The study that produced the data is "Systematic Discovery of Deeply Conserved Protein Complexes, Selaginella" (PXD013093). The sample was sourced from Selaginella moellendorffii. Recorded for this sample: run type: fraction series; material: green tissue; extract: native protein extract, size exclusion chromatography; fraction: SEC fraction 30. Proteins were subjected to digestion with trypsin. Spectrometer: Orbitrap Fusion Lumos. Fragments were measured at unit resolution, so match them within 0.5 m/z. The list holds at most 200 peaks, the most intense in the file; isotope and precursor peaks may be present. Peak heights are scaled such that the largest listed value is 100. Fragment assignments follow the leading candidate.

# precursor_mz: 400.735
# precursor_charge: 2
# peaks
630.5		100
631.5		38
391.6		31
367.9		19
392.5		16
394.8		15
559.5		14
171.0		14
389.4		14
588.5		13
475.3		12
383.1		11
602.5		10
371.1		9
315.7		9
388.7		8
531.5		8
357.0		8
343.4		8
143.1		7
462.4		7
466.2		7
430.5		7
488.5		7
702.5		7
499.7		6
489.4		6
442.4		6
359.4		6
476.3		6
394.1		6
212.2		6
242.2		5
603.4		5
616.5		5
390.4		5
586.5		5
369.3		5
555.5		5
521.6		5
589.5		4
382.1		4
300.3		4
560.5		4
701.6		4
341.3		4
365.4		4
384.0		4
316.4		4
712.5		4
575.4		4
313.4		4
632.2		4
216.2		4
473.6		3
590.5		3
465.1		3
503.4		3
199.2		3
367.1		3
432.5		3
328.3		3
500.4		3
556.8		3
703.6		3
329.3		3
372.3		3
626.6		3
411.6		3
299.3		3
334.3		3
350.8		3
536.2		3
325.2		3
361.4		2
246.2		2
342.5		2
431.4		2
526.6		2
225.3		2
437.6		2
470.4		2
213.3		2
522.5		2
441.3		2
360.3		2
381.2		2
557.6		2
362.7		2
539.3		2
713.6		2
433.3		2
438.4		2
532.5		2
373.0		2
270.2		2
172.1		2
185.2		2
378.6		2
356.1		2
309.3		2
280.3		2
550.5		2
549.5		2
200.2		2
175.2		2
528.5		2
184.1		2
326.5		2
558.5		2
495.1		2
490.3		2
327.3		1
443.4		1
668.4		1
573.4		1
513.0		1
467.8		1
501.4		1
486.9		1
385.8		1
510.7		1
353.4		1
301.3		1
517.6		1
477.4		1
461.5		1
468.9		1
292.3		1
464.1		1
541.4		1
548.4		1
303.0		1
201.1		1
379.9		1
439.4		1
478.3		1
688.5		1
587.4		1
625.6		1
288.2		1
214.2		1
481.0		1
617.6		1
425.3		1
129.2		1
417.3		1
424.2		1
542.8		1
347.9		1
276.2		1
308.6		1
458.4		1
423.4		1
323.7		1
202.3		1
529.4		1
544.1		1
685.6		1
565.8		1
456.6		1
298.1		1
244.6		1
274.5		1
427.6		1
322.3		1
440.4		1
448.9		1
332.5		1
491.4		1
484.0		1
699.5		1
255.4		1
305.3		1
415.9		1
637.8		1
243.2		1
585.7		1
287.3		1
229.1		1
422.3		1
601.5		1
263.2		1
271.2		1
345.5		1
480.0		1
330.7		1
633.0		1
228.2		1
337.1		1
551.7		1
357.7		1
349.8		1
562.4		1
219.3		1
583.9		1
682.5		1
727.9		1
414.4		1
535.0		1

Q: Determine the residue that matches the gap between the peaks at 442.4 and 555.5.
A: The interval measures 113.1 and matches leucine or isoleucine (L/I), residue mass 113.1.

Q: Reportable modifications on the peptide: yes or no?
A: None to report.

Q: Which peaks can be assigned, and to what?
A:
246.2 → y2
359.4 → y3
430.5 → y4
559.5 → y5
630.5 → y6
315.7 → y6++
171.0 → b2
242.2 → b3
371.1 → b4
442.4 → b5
555.5 → b6
391.6 → precursor-H2O++
360.3 → y3 13C
372.3 → b4 13C
431.4 → y4 13C
443.4 → b5 13C
560.5 → y5 13C
631.5 → y6 13C

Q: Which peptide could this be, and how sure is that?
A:
1) AVAEAIAR (confidence 99%)

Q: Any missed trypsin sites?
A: No.